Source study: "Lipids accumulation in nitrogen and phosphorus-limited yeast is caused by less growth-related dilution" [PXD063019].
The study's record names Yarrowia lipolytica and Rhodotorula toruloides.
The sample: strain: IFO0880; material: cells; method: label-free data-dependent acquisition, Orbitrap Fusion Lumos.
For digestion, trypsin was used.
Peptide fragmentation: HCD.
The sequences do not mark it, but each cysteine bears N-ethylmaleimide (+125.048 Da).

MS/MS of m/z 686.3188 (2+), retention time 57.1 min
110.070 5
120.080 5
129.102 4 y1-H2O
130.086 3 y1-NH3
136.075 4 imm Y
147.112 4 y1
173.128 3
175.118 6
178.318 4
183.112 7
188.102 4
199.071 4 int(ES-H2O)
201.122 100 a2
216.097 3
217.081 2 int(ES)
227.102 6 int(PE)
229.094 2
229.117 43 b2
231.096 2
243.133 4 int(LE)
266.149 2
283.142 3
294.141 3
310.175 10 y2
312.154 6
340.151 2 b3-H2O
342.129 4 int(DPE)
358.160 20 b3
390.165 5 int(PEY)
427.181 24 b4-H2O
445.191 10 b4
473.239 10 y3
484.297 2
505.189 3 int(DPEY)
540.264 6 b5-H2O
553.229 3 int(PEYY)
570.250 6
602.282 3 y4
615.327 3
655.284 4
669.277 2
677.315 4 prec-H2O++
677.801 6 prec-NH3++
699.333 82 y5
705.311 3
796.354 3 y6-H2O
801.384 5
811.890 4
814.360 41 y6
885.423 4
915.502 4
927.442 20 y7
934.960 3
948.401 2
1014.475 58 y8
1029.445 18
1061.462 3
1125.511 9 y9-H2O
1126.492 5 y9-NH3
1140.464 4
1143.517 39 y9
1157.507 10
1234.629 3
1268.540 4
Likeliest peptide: DLESIDPEYYK, probability 99%
Modifications: none
Elemental formula: C62H90N12O23
Calculated monoisotopic mass: 1370.6242 Da
Error: -0.8 ppm
Backbone bonds with an ion: 9 of 10
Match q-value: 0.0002
Neutral mass: 1370.623 Da